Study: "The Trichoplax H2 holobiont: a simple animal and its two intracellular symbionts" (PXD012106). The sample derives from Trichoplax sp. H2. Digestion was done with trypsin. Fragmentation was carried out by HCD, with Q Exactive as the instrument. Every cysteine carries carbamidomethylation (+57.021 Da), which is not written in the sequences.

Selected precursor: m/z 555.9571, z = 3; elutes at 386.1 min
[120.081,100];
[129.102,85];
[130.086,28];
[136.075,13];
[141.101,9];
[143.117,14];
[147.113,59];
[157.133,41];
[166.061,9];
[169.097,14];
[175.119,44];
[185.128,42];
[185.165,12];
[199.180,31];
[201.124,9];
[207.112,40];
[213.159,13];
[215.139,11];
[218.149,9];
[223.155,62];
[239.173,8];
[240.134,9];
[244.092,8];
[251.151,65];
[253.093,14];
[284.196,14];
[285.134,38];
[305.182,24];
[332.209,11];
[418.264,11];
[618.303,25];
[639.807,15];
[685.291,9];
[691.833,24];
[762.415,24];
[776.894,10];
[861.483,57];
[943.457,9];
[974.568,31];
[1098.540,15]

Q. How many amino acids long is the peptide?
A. The peptide is 15 residues long.

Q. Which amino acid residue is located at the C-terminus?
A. Lysine (K)

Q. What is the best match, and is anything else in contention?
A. LAVFHDADLEHLTGK
Confidence: secure, 99%

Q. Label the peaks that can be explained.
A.
120.081,immonium F
129.102,y1-18
130.086,y1-17
147.113,y1
157.133,a2
185.128,b2
201.124,y4-17^2+
284.196,b3
305.182,y3
418.264,y4
618.303,y11^2+
691.833,y12^2+
776.894,y14^2+
1098.540,y10

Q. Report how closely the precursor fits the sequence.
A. The computed m/z is 555.9580; the error is therefore -1.6 ppm.